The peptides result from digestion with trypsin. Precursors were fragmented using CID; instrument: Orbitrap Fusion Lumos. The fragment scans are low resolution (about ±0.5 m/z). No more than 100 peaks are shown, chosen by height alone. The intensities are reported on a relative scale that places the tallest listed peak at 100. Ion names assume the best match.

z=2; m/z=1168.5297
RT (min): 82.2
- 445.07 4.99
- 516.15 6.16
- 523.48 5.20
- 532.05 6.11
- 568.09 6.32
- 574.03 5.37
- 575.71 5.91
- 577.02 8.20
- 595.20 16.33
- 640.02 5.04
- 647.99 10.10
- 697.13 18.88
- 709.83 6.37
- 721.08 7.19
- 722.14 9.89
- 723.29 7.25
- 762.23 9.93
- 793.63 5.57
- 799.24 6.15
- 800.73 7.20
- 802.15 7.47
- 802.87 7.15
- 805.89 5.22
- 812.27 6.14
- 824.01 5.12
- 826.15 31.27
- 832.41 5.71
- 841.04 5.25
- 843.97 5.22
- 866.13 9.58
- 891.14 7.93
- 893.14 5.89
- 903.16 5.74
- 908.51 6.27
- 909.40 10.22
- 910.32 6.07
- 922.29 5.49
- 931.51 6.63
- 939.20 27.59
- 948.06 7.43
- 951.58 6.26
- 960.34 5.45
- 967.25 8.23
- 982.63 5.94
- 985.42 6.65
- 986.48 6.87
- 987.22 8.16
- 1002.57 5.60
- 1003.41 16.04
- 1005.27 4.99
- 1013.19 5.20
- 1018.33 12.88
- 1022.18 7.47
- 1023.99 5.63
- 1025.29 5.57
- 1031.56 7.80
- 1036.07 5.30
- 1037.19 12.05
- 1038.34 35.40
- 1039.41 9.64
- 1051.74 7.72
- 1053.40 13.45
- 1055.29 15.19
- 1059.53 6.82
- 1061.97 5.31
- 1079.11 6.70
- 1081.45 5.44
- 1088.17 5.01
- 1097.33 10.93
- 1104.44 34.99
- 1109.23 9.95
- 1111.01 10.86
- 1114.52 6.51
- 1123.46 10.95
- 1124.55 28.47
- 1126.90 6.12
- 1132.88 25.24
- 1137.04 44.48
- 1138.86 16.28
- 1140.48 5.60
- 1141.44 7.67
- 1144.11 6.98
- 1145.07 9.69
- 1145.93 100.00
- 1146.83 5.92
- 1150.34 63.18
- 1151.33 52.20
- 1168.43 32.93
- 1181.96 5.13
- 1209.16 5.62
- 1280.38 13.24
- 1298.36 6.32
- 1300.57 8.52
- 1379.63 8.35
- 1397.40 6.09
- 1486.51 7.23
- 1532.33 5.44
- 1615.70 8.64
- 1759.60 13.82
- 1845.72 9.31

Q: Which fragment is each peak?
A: 697.13 = y6; 826.15 = y7; 939.20 = y8; 1038.34 = y9; 1300.57 = y11; 1486.51 = y13; 1615.70 = y14; 1845.72 = y16; 1055.29 = y18^2; 1104.44 = y19^2; 721.08 = b6; 1036.07 = b9; 1298.36 = b11; 1397.40 = b12; 922.29 = y8-NH3; 574.03 = b5-H2O; 903.16 = b8-H2O; 1018.33 = b9-H2O; 1280.38 = b11-H2O; 1379.63 = b12-H2O; 893.14 = a8; 1039.41 = y9 isotope

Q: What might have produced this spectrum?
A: EPTYTEEADYVVIESTYGNR
Confidence in the match: near certain
Other possibilities: none

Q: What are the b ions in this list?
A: b6, b9, b11 and b12.

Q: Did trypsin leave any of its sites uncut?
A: None.

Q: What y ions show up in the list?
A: y6, y7, y8, y9, y11, y13, y14, y16, y18 and y19.

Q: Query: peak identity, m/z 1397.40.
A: m/z 1397.40 is identified as b12, representing the first 12 residues (EPTYTEEADYVV), charge 1+.